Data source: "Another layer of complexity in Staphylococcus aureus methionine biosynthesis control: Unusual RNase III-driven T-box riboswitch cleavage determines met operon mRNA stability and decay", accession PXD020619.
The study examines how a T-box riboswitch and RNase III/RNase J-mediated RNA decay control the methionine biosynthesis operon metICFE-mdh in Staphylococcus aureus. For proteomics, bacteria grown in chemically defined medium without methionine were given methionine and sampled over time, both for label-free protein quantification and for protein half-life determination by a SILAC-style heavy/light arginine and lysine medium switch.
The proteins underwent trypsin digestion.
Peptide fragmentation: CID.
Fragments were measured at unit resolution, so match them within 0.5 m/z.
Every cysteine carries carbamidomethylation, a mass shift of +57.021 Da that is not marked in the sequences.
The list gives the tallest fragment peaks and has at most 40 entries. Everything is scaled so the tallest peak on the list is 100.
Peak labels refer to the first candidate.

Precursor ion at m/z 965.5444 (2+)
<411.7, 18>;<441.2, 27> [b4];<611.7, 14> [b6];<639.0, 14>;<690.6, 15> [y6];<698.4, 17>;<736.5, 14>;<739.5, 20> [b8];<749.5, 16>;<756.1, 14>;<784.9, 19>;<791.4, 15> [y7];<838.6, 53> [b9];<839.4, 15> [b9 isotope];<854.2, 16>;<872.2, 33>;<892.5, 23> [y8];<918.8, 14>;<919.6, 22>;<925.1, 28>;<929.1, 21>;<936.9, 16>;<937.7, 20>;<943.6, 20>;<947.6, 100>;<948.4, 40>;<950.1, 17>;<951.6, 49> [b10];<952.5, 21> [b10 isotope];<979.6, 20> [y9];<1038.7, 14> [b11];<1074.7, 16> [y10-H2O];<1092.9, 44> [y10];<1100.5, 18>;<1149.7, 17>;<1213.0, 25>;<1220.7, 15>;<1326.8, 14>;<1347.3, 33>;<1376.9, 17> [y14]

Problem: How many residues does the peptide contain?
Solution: Its length is 19 residues.

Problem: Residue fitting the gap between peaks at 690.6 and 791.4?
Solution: Peak-to-peak difference 100.8; matches threonine (T), residue mass 101.0.

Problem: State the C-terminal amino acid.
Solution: K, that is, lysine.

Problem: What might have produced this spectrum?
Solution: DIVLIGAGVLSTTFGSMLK[+8.0142] (confidence 99%)

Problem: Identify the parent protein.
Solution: Probable malate:quinone oxidoreductase 2 (mqo2, P65424), residues 8 to 26.